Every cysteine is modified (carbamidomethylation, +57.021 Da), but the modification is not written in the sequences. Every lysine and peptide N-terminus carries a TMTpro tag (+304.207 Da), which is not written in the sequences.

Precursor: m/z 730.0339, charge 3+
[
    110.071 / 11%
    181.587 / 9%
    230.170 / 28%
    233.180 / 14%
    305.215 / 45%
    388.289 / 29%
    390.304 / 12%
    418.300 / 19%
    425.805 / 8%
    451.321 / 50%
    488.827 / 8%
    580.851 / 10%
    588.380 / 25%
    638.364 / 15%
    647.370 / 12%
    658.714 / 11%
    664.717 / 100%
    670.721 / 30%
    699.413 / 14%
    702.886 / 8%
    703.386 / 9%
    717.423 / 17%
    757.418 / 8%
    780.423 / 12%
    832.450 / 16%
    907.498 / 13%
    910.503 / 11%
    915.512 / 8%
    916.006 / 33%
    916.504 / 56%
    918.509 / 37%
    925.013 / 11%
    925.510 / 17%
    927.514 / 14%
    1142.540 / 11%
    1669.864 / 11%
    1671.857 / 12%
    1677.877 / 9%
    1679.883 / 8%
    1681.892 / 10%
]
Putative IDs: {"LKGS[+79.9663]S[+79.9663]DDEHK": "99%"}
Formula: C69[13C]21H151N17[15N]6O34P2; Bond coverage: 6 of 9; Precursor neutral mass: 2187.080 Da; Order not shown by the fragments: G3-D6
Labelled peaks:
[
    110.071 / 11% <immonium H>
    181.587 / 9% <?>
    230.170 / 28% <?>
    233.180 / 14% <?>
    305.215 / 45% <tag ion>
    388.289 / 29% <?>
    390.304 / 12% <a1>
    418.300 / 19% <b1>
    425.805 / 8% <b2++>
    451.321 / 50% <y1>
    488.827 / 8% <b4-H3PO4++>
    580.851 / 10% <?>
    588.380 / 25% <y2>
    638.364 / 15% <?>
    647.370 / 12% <?>
    658.714 / 11% <?>
    664.717 / 100% <?>
    670.721 / 30% <?>
    699.413 / 14% <y3-H2O>
    702.886 / 8% <?>
    703.386 / 9% <?>
    717.423 / 17% <y3>
    757.418 / 8% <?>
    780.423 / 12% <?>
    832.450 / 16% <y4>
    907.498 / 13% <?>
    910.503 / 11% <?>
    915.512 / 8% <?>
    916.006 / 33% <?>
    916.504 / 56% <?>
    918.509 / 37% <?>
    925.013 / 11% <?>
    925.510 / 17% <?>
    927.514 / 14% <?>
    1142.540 / 11% <?>
    1669.864 / 11% <?>
    1671.857 / 12% <?>
    1677.877 / 9% <?>
    1679.883 / 8% <?>
    1681.892 / 10% <?>
]

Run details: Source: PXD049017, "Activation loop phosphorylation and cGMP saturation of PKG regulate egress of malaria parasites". Source species: Plasmodium falciparum 3D7. The study examines how stimulation loop phosphorylation (T695) and cGMP binding regulate the Plasmodium falciparum cGMP-dependent protein kinase PKG during egress. Schizonts from a PKG-GFP control line and rapamycin-treated T695A and T695E mutant lines were synchronised with compound 2, released for 15 minutes, and profiled by TMTpro 18-plex phosphoproteomics. All conditions are mixed in each run. Experimental condition: strain: 3D7; material: schizonts; treatment: compound 2 for 2 h then washout for 15 min; extract: phosphopeptides (SMOAC TiO2 and Fe-NTA), high pH reversed-phase fraction; tmt mix: PKG-GFP control, pkg T695A and pkg T695E lines (rapamycin treated), 3 biological x 2 technical replicates; fraction: 4. Protease: trypsin. Recorded with HCD fragmentation (instrument: Orbitrap Eclipse).